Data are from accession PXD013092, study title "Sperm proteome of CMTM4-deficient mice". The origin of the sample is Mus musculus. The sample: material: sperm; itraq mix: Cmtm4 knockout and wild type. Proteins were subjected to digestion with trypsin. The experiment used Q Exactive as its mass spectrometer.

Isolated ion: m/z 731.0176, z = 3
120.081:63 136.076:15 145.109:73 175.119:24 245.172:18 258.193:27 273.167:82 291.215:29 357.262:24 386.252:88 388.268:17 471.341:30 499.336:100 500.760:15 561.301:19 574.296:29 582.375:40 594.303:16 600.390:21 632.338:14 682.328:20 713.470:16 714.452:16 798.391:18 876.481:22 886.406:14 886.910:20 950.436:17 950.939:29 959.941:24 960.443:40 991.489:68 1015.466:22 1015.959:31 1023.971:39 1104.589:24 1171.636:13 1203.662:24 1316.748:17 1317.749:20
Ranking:
1) (itraq4)-QSSFFGMDRPSQLRDEF: 0.90
Modified residues: an iTRAQ 4-plex tag on the N-terminus | Precursor mass error: +1.1 ppm | Explained intensity: 37% | Backbone bonds with an ion: 5 of 16 | Observed mass: 2190.031 Da
Marked peaks: b1 = 273.17 | tag ion = 145.11 | y8 = 991.49 | Imm-F = 120.08 | y16 2+ iso1 = 960.44 | y9 2+ = 574.30 | y16-H2O 2+ = 950.94 | y16 2+ = 959.94 | b6 = 798.39 | a1 = 245.17 | b4 = 594.30